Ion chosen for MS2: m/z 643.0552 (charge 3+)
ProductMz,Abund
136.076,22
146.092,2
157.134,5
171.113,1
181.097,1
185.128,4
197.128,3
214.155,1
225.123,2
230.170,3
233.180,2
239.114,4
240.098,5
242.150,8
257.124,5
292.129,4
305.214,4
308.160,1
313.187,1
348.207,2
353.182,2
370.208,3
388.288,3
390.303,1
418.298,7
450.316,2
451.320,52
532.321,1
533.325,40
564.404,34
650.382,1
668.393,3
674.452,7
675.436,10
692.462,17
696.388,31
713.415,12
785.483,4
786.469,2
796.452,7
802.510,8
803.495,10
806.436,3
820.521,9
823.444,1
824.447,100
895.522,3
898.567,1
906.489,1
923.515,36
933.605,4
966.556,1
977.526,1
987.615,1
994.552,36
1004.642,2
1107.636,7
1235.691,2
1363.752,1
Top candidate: [TMTpro]-LDYQVALQQLK[TMTpro], 99%
PTMs: a TMTpro tag on the N-terminus and a TMTpro tag on K11
Formula: C76[13C]14H149N17[15N]4O24
Calculated mass: 1926.1435 Da
Precursor error: +0.1 ppm
Bonds covered: 10 of 10
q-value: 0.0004
Precursor neutral mass: 1926.144 Da
Order taken from the database: none
Fragment matches: 451.320 y1 | 564.404 y2 | 692.462 y3 | 820.521 y4 | 933.605 y5 | 1004.642 y6 | 418.298 b1 | 533.325 b2 | 696.388 b3 | 824.447 b4 | 923.515 b5 | 994.552 b6 | 1107.636 b7 | 1235.691 b8 | 1363.752 b9 | 674.452 y3-H2O | 675.436 y3-NH3 | 802.510 y4-H2O | 803.495 y4-NH3 | 987.615 y6-NH3 | 806.436 b4-H2O | 906.489 b5-NH3 | 977.526 b6-NH3 | 390.303 a1 | 668.393 a3 | 796.452 a4 | 895.522 a5 | 966.556 a6 | 157.134 int AL-CO | 171.113 int VA | 185.128 int AL | 214.155 int LQ-CO | 242.150 int LQ | 257.124 int QQ | 292.129 int YQ | 313.187 int ALQ | 370.208 int LQQ | 136.076 imm Y | 305.214 intact tag

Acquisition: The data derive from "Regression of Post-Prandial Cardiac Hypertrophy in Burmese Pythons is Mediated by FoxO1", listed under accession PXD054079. The specimen is from Python bivittatus. The sample: material: heart ventricle tissue; mixed: pooled feeding timepoints (TMT multiplex). Proteins were subjected to digestion with trypsin. The instrument was Q Exactive HF-X. Fragment m/z values are singly charged equivalents where a charge could be assigned, and as recorded otherwise.